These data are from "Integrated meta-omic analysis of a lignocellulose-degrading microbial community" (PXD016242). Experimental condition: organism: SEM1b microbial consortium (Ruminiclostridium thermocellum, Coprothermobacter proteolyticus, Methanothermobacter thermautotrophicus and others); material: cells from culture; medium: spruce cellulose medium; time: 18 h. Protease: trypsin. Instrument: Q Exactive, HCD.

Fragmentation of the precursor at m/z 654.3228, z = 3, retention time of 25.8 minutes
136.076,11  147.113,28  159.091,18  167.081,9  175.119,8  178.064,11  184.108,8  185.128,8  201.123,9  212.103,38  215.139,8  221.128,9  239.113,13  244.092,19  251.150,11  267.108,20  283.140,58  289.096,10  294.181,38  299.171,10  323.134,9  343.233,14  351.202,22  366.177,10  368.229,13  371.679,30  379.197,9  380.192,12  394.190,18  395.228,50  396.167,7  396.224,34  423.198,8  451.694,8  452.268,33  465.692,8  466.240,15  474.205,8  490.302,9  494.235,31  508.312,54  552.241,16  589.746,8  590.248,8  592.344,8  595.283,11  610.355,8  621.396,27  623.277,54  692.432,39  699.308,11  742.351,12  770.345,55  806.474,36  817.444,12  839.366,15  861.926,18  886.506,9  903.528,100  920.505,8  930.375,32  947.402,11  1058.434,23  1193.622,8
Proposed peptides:
1. AGDIHEFC(+57.02)QPNAILTFK (99%)
Modifications: carbamidomethylation on C8; Elemental formula: C88H133N23O26S; Error: -2.4 ppm; Intensity explained: 74%; Cleavages seen: 13 of 16; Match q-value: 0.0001; From protein: Biotin and thiamin synthesis associated (Cthe_0654, A3DD60); Residues: 391-407; Neutral mass: 1959.947 Da
Fragment annotation: [(147.113, "y1"), (184.108, "PN-CO internal"), (185.128, "AI internal"), (212.103, "PN internal"), (215.139, "LT internal"), (239.113, "HE-CO internal"), (244.092, "b3"), (251.150, "IH internal"), (267.108, "HE internal"), (283.140, "PNA internal"), (289.096, "C(+57.02)Q internal"), (294.181, "y2"), (299.171, "NAI internal"), (366.177, "DIH internal"), (380.192, "IHE internal"), (395.228, "y3"), (396.224, "PNAI internal"), (423.198, "GDIH internal"), (452.268, "y8++"), (465.692, "b8++"), (466.240, "a5"), (490.302, "y4-H2O"), (494.235, "b5"), (508.312, "y4"), (595.283, "a6"), (610.355, "PNAILT internal"), (621.396, "y5"), (623.277, "b6"), (692.432, "y6"), (742.351, "a7"), (770.345, "b7"), (806.474, "y7"), (886.506, "y8-NH3"), (903.528, "y8"), (930.375, "b8"), (1058.434, "b9")]